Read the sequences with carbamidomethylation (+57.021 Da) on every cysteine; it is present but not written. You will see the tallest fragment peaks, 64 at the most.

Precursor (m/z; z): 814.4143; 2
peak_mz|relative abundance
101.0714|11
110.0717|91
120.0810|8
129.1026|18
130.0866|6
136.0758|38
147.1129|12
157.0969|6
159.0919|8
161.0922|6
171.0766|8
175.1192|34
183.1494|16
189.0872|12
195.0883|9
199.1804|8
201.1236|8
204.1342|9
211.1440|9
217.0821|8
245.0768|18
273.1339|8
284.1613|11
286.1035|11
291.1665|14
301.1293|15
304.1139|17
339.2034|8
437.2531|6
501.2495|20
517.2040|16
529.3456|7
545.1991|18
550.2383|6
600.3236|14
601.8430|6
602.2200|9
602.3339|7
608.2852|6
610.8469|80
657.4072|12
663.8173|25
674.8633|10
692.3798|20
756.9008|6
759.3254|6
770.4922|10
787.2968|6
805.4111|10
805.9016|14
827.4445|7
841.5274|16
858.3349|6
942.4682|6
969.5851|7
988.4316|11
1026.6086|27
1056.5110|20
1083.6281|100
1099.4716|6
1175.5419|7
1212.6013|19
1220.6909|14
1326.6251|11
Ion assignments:
175.1192  y1
529.3456  y4
657.4072  y5
770.4922  y6
841.5274  y7
969.5851  y8
1026.6086  y9
1083.6281  y10
1220.6909  y11
610.8469  y11^2+
692.3798  y12^2+
756.9008  y13^2+
245.0768  b2
545.1991  b4
602.2200  b5
787.2968  b7
858.3349  b8
1099.4716  b10
602.3339  y11-17^2+
217.0821  a2
517.2040  a4
805.4111  p-18^2+
805.9016  p-17^2+
195.0883  int HG
273.1339  int YH-28
301.1293  int YH
101.0714  Imm-Q
110.0717  Imm-H
136.0758  Imm-Y
Best candidate: DEYHGGQALQQLIR - confident, 99%
Formula: C70H110N22O23 | Calculated monoisotopic mass: 1626.8114 Da | Precursor error: +1.6 ppm | Intensity explained: 62% | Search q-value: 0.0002 | Protein: Ribosome-associated complex subunit SSZ1 (SSZ1, P38788) | Location: 48-61 | Taxon: Saccharomyces cerevisiae | Observed mass: 1626.814 Da | Residues whose order the peaks leave open: Q11-I13

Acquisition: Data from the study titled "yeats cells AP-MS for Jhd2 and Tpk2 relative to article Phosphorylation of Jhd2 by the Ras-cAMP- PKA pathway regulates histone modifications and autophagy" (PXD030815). Sample species: Saccharomyces cerevisiae. Recorded for this sample: material: affinity-purified protein complexes from cell lysate; medium: YPD rich medium; time: grown to OD600 1.0; extract: anti-FLAG or IgG bead affinity purification, on-bead trypsin digest. The protein sample was treated with trypsin for digestion. These are HCD spectra acquired on Q Exactive HF.